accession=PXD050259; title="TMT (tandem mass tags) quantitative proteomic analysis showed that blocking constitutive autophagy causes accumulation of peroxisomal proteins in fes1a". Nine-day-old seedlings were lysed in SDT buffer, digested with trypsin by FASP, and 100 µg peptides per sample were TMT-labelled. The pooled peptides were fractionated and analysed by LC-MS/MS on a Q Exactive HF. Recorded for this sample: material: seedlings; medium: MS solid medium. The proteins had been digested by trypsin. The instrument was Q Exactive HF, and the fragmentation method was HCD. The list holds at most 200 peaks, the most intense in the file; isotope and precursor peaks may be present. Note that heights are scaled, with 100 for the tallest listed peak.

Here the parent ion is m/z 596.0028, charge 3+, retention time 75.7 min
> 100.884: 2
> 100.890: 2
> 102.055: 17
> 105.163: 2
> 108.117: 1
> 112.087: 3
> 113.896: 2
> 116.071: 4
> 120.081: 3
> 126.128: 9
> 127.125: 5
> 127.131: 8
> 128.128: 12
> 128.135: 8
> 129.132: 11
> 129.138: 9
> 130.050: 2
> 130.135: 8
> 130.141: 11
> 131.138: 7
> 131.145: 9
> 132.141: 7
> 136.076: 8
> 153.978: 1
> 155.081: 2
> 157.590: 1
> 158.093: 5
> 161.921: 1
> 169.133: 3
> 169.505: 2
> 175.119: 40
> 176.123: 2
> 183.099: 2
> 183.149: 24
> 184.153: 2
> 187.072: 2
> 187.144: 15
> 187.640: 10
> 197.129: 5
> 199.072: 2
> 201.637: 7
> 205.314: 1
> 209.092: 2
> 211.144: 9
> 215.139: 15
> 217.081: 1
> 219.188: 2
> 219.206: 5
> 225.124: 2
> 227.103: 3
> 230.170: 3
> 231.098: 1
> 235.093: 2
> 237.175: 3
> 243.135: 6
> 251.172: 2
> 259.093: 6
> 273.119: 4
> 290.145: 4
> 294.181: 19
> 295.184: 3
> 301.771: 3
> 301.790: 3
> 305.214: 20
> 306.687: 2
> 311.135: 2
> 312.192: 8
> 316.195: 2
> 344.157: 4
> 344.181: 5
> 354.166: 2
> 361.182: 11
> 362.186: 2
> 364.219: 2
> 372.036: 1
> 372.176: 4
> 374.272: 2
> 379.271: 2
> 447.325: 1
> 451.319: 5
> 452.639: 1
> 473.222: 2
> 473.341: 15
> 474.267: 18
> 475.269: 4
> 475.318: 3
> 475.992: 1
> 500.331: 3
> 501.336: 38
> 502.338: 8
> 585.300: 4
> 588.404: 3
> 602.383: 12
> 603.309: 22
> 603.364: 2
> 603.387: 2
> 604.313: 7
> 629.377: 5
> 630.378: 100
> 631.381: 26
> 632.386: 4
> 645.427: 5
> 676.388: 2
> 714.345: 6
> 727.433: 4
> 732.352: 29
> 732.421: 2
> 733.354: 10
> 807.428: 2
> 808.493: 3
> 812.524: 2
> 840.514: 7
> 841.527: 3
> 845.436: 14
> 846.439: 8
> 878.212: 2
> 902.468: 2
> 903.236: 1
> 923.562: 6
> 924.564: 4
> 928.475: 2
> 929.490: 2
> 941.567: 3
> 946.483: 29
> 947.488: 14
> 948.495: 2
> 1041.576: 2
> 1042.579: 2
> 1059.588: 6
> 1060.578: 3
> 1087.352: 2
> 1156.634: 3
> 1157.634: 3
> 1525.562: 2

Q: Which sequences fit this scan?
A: (tmtpro)-PVEPLTLEEIADR, probability 0.99

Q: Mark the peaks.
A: 175.119 y1, 290.145 y2, 361.182 y3, 474.267 y4, 603.309 y5, 732.352 y6, 845.436 y7, 946.483 y8, 501.336 b2, 630.378 b3, 727.433 b4, 840.514 b5, 941.567 b6, 158.093 y1-NH3, 273.119 y2-NH3, 344.157 y3-NH3, 585.300 y5-H2O, 714.345 y6-H2O, 928.475 y8-H2O, 374.272 a1, 473.341 a2, 602.383 a3, 812.524 a5, 183.149 internal-PL-CO, 187.072 internal-AD, 187.144 internal-LT-CO, 197.129 internal-LT-H2O, 209.092 internal-EP-H2O, 211.144 internal-PL, 215.139 internal-LT, 225.124 internal-LE-H2O, 227.103 internal-EP, 231.098 internal-EE-CO, 243.135 internal-LE, 259.093 internal-EE, 294.181 internal-PLT-H2O, 312.192 internal-PLT, 344.181 internal-TLE, 354.166 internal-LEE-H2O, 372.176 internal-LEE, 473.222 internal-TLEE, 102.055 Imm-E, 112.087 Imm-R-NH3, 305.214 tag ion, 126.128 tag reporter, 127.125 tag reporter, 127.131 tag reporter, 128.128 tag reporter, 128.135 tag reporter, 129.132 tag reporter, 129.138 tag reporter, 130.135 tag reporter, 130.141 tag reporter, 131.138 tag reporter, 131.145 tag reporter, 132.141 tag reporter, 176.123 y1 isotope, 184.153 internal-PL-CO isotope, 295.184 internal-PLT-H2O isotope, 362.186 y3 isotope, 475.269 y4 isotope, 502.338 b2 isotope, 603.387 a3 isotope, 604.313 y5 isotope, 631.381 b3 isotope, 632.386 b3 2nd isotope, 733.354 y6 isotope, 846.439 y7 isotope, 947.488 y8 isotope, 948.495 y8 2nd isotope

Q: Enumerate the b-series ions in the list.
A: b2, b3, b4, b5 and b6.

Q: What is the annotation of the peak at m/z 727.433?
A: m/z 727.433: b4, the first 4 residues (PVEP), charge 1+.